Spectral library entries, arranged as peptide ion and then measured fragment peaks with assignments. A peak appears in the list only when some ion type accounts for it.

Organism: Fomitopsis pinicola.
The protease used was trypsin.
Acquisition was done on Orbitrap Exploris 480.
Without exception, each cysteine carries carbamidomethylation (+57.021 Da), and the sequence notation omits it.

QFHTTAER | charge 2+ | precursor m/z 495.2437
120.081 162 imm F
158.092 116 y1-NH3
175.119 502 y1
239.113 90 internal HT
248.140 240 a2
258.123 338 b2-H2O
285.135 75 internal FH
348.675 499 y6-H2O^2+
357.680 423 y6^2+
375.202 89 y3
395.183 105 b3-H2O
396.167 174 b3-NH3
476.247 416 y4
486.239 320 parent-H2O^2+
486.736 445 parent-NH3^2+
487.230 205 internal FHTT
577.294 999 y5
696.341 125 y6-H2O
714.354 911 y6
Reliability: confident, 99%

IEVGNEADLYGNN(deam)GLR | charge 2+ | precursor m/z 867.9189
175.120 136 y1
215.139 464 a2
243.134 999 b2
271.140 120 internal VGN
301.113 134 internal GNE
345.223 814 y3
460.250 230 y4
631.309 549 y6
794.373 475 y7
907.469 454 y8
1022.496 511 y9
1093.522 614 y10
1222.570 257 y11
1336.615 129 y12
1393.618 501 y13
1492.694 198 y14
Reliability: confident, 99%

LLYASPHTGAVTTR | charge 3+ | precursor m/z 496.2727
136.076 418 imm Y
143.118 170 internal AV-CO
171.113 274 internal AV
175.118 217 y1
199.181 999 a2
227.176 290 b2
235.119 294 internal PH
412.723 276 y8-H2O^2+
421.727 325 y8^2+
461.248 251 y9-H2O^2+
470.256 388 y9^2+
504.766 126 y10-H2O^2+
513.774 161 y10^2+
549.291 106 y11^2+
604.342 263 y6
630.821 298 y12^2+
705.390 530 y7
842.449 186 y8
939.507 247 y9
Reliability: confident, 99%

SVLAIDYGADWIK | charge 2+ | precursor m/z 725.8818
129.102 424 y1-H2O
136.075 524 imm Y
147.112 198 y1
159.113 869 a2
187.108 999 b2
300.191 686 b3
371.228 391 b4
689.359 255 y6
852.426 387 y7
967.452 674 y8
1080.521 494 y9
1151.579 353 y10
Reliability: confident, 99%